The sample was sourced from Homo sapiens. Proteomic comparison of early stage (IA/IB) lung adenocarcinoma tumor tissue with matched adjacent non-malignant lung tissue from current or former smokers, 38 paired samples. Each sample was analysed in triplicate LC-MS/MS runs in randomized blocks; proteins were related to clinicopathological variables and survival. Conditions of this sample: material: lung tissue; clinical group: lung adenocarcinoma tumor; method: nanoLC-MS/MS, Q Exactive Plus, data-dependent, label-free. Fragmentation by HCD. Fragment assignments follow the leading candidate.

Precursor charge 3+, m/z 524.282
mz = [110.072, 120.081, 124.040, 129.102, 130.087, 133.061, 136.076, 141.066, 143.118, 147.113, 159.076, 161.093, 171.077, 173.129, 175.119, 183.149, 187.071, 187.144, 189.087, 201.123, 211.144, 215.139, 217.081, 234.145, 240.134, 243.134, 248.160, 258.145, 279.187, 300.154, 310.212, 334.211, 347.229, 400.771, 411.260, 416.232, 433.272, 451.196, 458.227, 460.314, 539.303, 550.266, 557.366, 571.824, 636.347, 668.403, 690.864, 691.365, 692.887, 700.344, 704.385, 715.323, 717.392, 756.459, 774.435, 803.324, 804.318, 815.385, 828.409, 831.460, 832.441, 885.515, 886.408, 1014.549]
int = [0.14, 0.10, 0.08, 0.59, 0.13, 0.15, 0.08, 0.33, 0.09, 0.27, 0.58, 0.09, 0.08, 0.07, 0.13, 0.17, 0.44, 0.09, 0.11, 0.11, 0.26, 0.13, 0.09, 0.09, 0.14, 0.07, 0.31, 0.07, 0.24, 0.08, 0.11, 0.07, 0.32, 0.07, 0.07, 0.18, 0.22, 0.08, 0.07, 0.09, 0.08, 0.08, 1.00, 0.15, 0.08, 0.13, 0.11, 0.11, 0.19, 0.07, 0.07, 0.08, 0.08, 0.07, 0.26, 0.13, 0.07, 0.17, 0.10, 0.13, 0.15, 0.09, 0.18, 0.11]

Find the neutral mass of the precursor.
The value is 1569.824 Da, the product of (m/z − 1.00728) and 3.

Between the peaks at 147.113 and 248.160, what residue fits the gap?
Spacing 101.047 -> threonine (T), residue mass 101.048.

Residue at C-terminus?
The residue is lysine (K).

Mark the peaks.
147.113 (y1), 248.160 (y2), 347.229 (y3), 460.314 (y4), 557.366 (y5), 279.187 (y5^2), 756.459 (y7), 1014.549 (y9), 571.824 (y10^2), 636.347 (y11^2), 692.887 (y12^2), 187.071 (b2), 300.154 (b3), 815.385 (b7), 886.408 (b8), 129.102 (y1-H2O), 130.087 (y1-NH3), 668.403 (y6-NH3), 334.211 (y6-H2O^2), 159.076 (a2), 173.129 (internal VT-CO), 183.149 (internal PI-CO), 201.123 (internal VT), 211.144 (internal PI), 215.139 (internal EL-CO), 240.134 (internal EK-H2O), 243.134 (internal EL), 258.145 (internal EK), 310.212 (internal PIV), 411.260 (internal PIVT), 458.227 (internal KEEA)

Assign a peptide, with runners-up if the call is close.
GELEKEEAQPIVTK, probability 0.99